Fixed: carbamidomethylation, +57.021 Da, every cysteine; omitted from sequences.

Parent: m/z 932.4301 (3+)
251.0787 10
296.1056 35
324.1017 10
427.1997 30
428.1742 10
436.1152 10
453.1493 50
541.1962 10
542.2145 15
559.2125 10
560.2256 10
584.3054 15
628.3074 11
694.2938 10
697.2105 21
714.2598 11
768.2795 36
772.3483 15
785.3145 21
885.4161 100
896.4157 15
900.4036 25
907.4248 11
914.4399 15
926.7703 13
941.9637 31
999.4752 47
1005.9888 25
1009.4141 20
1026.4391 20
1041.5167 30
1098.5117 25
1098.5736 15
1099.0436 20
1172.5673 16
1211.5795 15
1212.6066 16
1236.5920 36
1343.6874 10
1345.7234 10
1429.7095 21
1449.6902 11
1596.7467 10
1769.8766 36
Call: CYEFNAQLPQDSMLVVQVMDHDR - probable
Monoisotopic mass: 2794.2513 Da | Matched intensity: 61% | Cleavages seen: 12 of 22 | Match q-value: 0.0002 | Protein's organism: Fasciola hepatica
Annotation: 427.1997 = y3 | 772.3483 = y6 | 900.4036 = y7 | 999.4752 = y8 | 1429.7095 = y12 | 885.4161 = y15++ | 941.9637 = y16++ | 1005.9888 = y17++ | 1041.5167 = y18++ | 1098.5117 = y19++ | 1236.5920 = y21++ | 324.1017 = b2 | 453.1493 = b3 | 714.2598 = b5 | 1026.4391 = b8 | 768.2795 = b6-NH3 | 1009.4141 = b8-NH3 | 296.1056 = a2

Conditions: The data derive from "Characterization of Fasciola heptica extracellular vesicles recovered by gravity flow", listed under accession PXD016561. Sample from Fasciola hepatica. Conditions of this sample: material: extracellular vesicles from excretory-secretory products; time: adult stage, 5 h culture; extract: gravity flow dialysis isolation. Cleaved with trypsin.